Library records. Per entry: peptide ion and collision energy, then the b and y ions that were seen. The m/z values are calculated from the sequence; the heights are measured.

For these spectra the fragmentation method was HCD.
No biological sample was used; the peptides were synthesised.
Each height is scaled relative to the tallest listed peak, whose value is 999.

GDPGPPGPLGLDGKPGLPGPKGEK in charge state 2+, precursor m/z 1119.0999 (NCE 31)
{270.108, 40} b3+;
{327.130, 50} b4+;
{424.183, 50} b5+;
{558.325, 40} y5+;
{578.257, 30} b7+;
{712.399, 360} y7+;
{788.394, 30} b9+;
{858.986, 30} y18++;
{907.512, 40} y19++;
{956.039, 729} y20++;
{979.557, 210} y10+;
{984.549, 100} y21++;
{1033.076, 999} y22++;
{1073.526, 40} b12+;
{1164.674, 170} y12+;
{1258.643, 30} b14+;
{1279.700, 50} y13+;
{1449.806, 40} y15+;
{1525.801, 30} b17+;
{1659.943, 70} y17+;
{1814.017, 70} y19+

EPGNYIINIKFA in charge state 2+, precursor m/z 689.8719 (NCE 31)
{227.103, 24} b2+;
{237.123, 571} y2+;
{365.218, 999} y3+;
{398.167, 48} b4+;
{478.302, 190} y4+;
{561.230, 48} b5+;
{592.345, 380} y5+;
{625.351, 95} y11++;
{674.314, 95} b6+;
{705.429, 523} y6+;
{787.398, 71} b7+;
{818.513, 262} y7+;
{901.441, 71} b8+;
{981.577, 119} y8+;
{1014.525, 71} b9+;
{1095.620, 24} y9+;
{1152.641, 71} y10+

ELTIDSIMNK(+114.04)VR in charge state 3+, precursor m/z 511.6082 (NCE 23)
{175.119, 80} y1+;
{243.134, 70} b2+;
{258.666, 20} y3++;
{274.187, 110} y2+;
{315.688, 70} y4++;
{381.208, 190} y5++;
{437.750, 100} y6++;
{481.266, 180} y7++;
{516.325, 70} y3+;
{538.779, 999} y8++;
{572.293, 10} b5+;
{595.322, 460} y9++;
{630.368, 270} y4+;
{645.845, 579} y10++;
{659.325, 20} b6+;
{702.387, 20} y11++;
{761.409, 280} y5+;
{772.409, 20} b7+;
{874.493, 20} y6+;
{961.525, 30} y7+;
{1017.492, 10} b9+;
{1076.552, 60} y8+

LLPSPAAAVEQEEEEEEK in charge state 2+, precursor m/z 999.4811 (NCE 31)
{147.113, 110} y1+;
{227.175, 310} b2+;
{276.155, 170} y2+;
{324.228, 70} b3+;
{405.198, 140} y3+;
{534.241, 200} y4+;
{579.350, 20} b6+;
{663.283, 190} y5+;
{710.310, 20} y12++;
{792.326, 230} y6+;
{794.355, 999} y14++;
{837.871, 110} y15++;
{886.397, 569} y16++;
{921.368, 260} y7+;
{942.939, 70} y17++;
{1049.427, 290} y8+;
{1178.469, 819} y9+;
{1277.538, 599} y10+;
{1348.575, 589} y11+;
{1419.612, 390} y12+;
{1490.649, 100} y13+;
{1587.702, 330} y14+;
{1674.734, 30} y15+;
{1771.787, 60} y16+

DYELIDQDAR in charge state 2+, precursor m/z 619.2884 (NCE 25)
{175.119, 50} y1+;
{246.156, 150} y2+;
{279.098, 599} b2+;
{359.180, 40} y6++;
{361.183, 80} y3+;
{408.140, 999} b3+;
{415.722, 20} y7++;
{480.243, 60} y8++;
{489.242, 160} y4+;
{521.224, 430} b4+;
{561.775, 20} y9++;
{604.269, 959} y5+;
{634.308, 80} b5+;
{717.353, 799} y6+;
{830.437, 480} y7+;
{959.479, 250} y8+

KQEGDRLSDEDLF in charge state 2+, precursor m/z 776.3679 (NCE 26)
{637.286, 874} b11++;
{693.828, 999} b12++;
{1295.575, 250} y11+

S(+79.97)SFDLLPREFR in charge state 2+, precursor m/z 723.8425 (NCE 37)
{175.119, 380} y1+;
{322.187, 779} y2+;
{352.696, 210} y5++;
{409.238, 130} y6++;
{451.230, 100} y3+;
{465.780, 999} y7++;
{523.293, 60} y8++;
{596.827, 100} y9++;
{640.343, 340} y10++;
{704.384, 230} y5+;
{817.468, 60} y6+

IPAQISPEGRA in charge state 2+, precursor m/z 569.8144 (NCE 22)
{211.144, 80} b2+;
{282.181, 50} b3+;
{303.178, 90} y3+;
{410.240, 150} b4+;
{429.227, 10} y8++;
{464.746, 50} y9++;
{513.272, 999} y10++;
{523.324, 170} b5+;
{525.291, 50} b10++;
{529.273, 130} y5+;
{610.356, 60} b6+;
{616.305, 330} y6+;
{729.389, 160} y7+;
{836.451, 50} b8+;
{857.448, 60} y8+;
{928.485, 140} y9+;
{1025.537, 30} y10+

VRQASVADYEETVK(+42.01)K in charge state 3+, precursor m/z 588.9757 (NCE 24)
{147.113, 280} y1+;
{317.218, 230} y2+;
{321.190, 100} b6++;
{356.709, 50} b7++;
{388.213, 60} y6++;
{414.222, 360} b8++;
{416.287, 160} y3+;
{469.745, 230} y7++;
{495.754, 100} b9++;
{517.334, 440} y4+;
{542.305, 190} b5+;
{560.275, 220} b10++;
{562.777, 70} y9++;
{624.796, 150} b11++;
{641.373, 480} b6+;
{646.377, 859} y5+;
{712.410, 420} b7+;
{775.420, 789} y6+;
{827.437, 999} b8+;
{938.483, 250} y7+;
{990.500, 230} b9+;
{1053.510, 350} y8+

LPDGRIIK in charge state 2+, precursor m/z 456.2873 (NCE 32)
{147.113, 80} y1+;
{211.144, 30} b2+;
{260.197, 20} y2+;
{270.150, 20} b5++;
{293.705, 40} y5++;
{326.171, 10} b3+;
{326.692, 40} b6++;
{351.219, 20} y6++;
{399.745, 999} y7++;
{539.294, 50} b5+;
{586.404, 200} y5+;
{652.378, 120} b6+;
{701.430, 340} y6+;
{765.462, 40} b7+;
{798.483, 340} y7+

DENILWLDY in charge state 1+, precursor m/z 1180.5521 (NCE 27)
{182.081, 10} y1+;
{245.077, 80} b2+;
{297.108, 50} y2+;
{359.120, 689} b3+;
{410.192, 80} y3+;
{472.204, 999} b4+;
{585.288, 609} b5+;
{596.271, 160} y4+;
{709.356, 70} y5+;
{771.367, 619} b6+;
{884.451, 250} b7+;
{999.478, 30} b8+

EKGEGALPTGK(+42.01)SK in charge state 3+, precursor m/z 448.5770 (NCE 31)
{147.113, 30} y1+;
{234.145, 100} y2+;
{258.145, 100} b2+;
{315.166, 50} b3+;
{330.190, 989} y6++;
{386.732, 10} y7++;
{404.250, 60} y3+;
{461.272, 390} y4+;
{501.230, 20} b5+;
{562.320, 649} y5+;
{659.372, 999} y6+;
{685.352, 120} b7+